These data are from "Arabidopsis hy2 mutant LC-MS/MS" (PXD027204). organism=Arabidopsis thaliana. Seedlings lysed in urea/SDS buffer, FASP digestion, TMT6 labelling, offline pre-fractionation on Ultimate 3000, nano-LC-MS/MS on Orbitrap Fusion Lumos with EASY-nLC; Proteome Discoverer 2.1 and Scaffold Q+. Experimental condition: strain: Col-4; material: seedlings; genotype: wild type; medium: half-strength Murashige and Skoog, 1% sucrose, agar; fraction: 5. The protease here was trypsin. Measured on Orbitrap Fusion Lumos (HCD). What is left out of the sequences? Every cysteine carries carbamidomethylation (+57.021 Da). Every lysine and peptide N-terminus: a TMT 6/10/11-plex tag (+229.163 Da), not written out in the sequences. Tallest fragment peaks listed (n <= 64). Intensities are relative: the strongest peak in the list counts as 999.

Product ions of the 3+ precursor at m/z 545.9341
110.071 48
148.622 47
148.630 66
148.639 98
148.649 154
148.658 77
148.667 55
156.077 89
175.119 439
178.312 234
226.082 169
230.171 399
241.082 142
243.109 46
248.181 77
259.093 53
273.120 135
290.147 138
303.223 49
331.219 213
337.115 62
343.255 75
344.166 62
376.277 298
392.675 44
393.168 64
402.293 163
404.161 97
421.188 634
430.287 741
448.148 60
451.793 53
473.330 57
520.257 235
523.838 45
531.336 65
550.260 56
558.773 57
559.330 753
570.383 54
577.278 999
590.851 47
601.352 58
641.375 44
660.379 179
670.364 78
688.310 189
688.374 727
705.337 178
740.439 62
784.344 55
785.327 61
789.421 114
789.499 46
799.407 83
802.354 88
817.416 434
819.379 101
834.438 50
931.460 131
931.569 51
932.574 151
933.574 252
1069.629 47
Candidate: TVEEENQGVMDR
How sure: near certain, 99%
Not ruled out: n/a
Modifications: only the fixed ones
Molecular formula: C63[13C]4H111N18[15N]O26S
Calculated monoisotopic mass: 1634.7773 Da
Intensity explained: 72%
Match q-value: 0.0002
Observed mass: 1634.780 Da
Order taken from the database: none
Annotation: 175.119 y1, 290.147 y2, 421.188 y3, 520.257 y4, 577.278 y5, 705.337 y6, 819.379 y7, 331.219 b1, 430.287 b2, 559.330 b3, 688.374 b4, 817.416 b5, 931.460 b6, 273.120 y2-NH3, 404.161 y3-NH3, 688.310 y6-NH3, 344.166 y6-H2O(2+), 802.354 y7-NH3, 670.364 b4-H2O, 799.407 b5-H2O, 303.223 a1, 402.293 a2, 531.336 a3, 660.379 a4, 789.421 a5, 241.082 int EE-H2O, 243.109 int NQ, 259.093 int EE, 230.171 whole tag